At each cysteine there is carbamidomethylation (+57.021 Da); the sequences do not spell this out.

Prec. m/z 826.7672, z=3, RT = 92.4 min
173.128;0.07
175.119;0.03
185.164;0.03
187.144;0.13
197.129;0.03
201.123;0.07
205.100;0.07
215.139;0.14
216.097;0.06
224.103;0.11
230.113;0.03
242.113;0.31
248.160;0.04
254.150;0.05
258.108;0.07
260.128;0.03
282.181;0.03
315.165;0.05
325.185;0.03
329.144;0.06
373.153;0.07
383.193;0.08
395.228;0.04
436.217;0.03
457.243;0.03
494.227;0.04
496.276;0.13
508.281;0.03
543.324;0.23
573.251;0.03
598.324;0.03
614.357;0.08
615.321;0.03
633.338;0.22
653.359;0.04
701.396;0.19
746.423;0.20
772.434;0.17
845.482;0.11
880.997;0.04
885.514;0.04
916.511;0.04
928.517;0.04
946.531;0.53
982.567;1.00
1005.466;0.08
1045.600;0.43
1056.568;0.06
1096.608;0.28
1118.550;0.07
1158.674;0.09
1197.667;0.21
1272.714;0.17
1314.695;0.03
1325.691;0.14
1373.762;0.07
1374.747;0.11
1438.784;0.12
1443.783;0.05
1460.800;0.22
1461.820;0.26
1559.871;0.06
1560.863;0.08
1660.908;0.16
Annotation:
m/z 248.160: y_2
m/z 395.228: y_3
m/z 496.276: y_4
m/z 633.338: y_5
m/z 746.423: y_6
m/z 845.482: y_7
m/z 946.531: y_8
m/z 1045.600: y_9
m/z 1158.674: y_10
m/z 1272.714: y_11
m/z 1373.762: y_12
m/z 1460.800: y_13
m/z 1559.871: y_14
m/z 1660.908: y_15
m/z 260.128: b_3
m/z 615.321: y_5-H2O
m/z 928.517: y_8-H2O
m/z 1443.783: y_13-NH3
m/z 242.113: b_3-H2O
m/z 373.153: b_4-H2O
m/z 329.144: int. QEA
m/z 1560.863: y_14 13C
Putative peptide: GTTMQEAVTVSTNLVTVLHTFTK
Reliability: confident
Alternatives: none in contention
Mods: none; Formula: C108H180N28O36S; Mass error: -1.5 ppm; Explained intensity: 41%; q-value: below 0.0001; From protein: Enoyl reductase (ER) domain-containing protein (SMACR_00250, A0A8S9A423); Organism: Sordaria macrospora; Neutral mass: 2477.280 Da; Residues the ladder does not order: G1-T3, M4-V8, T22-K23
Likely co-fragmented peptide: TILGATNPLASAPGTIR (2+), giving y_1 175.119, b_2 215.139, y_5 543.324, y_6 614.357, y_7 701.396, y_9 885.514, y_10 982.567, y_11 1096.608

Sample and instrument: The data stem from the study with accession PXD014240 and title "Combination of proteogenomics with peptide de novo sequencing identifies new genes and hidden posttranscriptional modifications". Species sampled: Sordaria macrospora. The sample: strain: R19027 (wild type); genotype: wild type; genome: PRJNA391581; material: mycelium; time: 7 days; medium: BMM liquid medium; method: trypsin digestion, pH 8. Digestion: trypsin.